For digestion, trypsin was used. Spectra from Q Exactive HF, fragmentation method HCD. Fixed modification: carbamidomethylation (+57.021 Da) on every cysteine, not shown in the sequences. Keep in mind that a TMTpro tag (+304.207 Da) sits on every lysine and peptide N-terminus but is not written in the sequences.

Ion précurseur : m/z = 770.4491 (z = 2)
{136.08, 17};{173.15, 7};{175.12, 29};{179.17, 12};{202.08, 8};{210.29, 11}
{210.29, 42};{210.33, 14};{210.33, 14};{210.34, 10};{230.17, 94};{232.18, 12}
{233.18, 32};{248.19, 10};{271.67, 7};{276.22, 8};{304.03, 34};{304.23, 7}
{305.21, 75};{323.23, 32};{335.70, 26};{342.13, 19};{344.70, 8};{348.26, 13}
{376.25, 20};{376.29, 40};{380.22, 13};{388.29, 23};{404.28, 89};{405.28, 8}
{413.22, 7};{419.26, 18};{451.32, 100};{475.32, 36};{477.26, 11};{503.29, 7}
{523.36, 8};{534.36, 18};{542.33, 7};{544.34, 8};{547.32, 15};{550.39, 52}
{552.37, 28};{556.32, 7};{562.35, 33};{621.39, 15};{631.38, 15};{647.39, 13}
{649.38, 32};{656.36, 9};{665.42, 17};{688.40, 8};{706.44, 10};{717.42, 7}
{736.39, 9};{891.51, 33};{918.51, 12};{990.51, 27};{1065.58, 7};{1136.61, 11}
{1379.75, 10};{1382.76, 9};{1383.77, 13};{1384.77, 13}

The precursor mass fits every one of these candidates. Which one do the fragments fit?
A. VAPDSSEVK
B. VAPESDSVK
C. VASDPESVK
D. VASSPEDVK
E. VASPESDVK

Candidate D. Tally of matched b and y ions: 7 for A, 7 for B, 8 for C, 11 for D and 9 for E.

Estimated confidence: confident, 99%
Peak labels: 305.21 = tag ion | 342.13 = int. PED | 376.29 = a1+ | 404.28 = b1+ | 451.32 = y1+ | 475.32 = b2+ | 534.36 = a3+ | 544.34 = b3-H2O+ | 550.39 = y2+ | 562.35 = b3+ | 621.39 = a4+ | 631.38 = b4-H2O+ | 649.38 = b4+ | 665.42 = y3+ | 891.51 = y5+ | 990.51 = b7+ | 1065.58 = y7+ | 1136.61 = y8+